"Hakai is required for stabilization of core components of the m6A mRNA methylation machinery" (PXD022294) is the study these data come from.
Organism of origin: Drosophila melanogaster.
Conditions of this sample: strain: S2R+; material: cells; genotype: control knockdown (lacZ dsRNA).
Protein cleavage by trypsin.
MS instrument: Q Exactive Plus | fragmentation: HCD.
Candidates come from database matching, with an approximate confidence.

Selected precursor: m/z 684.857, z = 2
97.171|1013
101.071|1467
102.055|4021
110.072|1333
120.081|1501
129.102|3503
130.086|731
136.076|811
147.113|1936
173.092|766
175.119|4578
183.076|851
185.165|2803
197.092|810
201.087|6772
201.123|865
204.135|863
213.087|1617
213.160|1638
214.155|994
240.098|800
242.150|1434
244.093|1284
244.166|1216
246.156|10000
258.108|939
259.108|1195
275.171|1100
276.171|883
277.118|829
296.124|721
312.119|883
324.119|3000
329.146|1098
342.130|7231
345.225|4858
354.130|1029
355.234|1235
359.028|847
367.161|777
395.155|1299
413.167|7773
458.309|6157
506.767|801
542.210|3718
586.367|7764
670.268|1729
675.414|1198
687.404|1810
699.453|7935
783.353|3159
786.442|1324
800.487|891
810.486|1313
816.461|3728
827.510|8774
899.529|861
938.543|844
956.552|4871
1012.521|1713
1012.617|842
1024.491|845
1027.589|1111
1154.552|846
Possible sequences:
1. [Gln->pyro-Glu]-QTEAEQLQLVAR | 0.99
Modifications: cyclisation to pyroglutamate on the N-terminus
Formula: C58H97N17O21
Calculated monoisotopic mass: 1367.7045 Da
Matched intensity: 75%
Bonds covered: 10 of 11
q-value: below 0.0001
Source protein: Protein lava lamp (lva, Q8MSS1)
Location: 914-925
Residues whose order the peaks leave open: Q1-T2
Interpreted peaks: {"101.071": "imm. Q", "102.055": "imm. E", "173.092": "int(EA-CO)", "175.119": "y1+", "183.076": "int(EA-H2O)", "185.165": "int(LV-CO)", "201.087": "int(EA)", "213.087": "b2+", "213.160": "int(LV)", "214.155": "int(QL-CO)", "240.098": "int(EQ-H2O)", "242.150": "int(QL)", "246.156": "y2+", "258.108": "int(EQ)", "324.119": "b3-H2O+", "329.146": "int(AEQ)", "342.130": "b3+", "345.225": "y3+", "355.234": "int(LQL)", "395.155": "b4-H2O+", "413.167": "b4+", "458.309": "y4+", "542.210": "b5+", "586.367": "y5+", "670.268": "b6+", "699.453": "y6+", "783.353": "b7+", "810.486": "y7-NH3+", "827.510": "y7+", "938.543": "y8-H2O+", "956.552": "y8+", "1024.491": "b9+", "1027.589": "y9+"}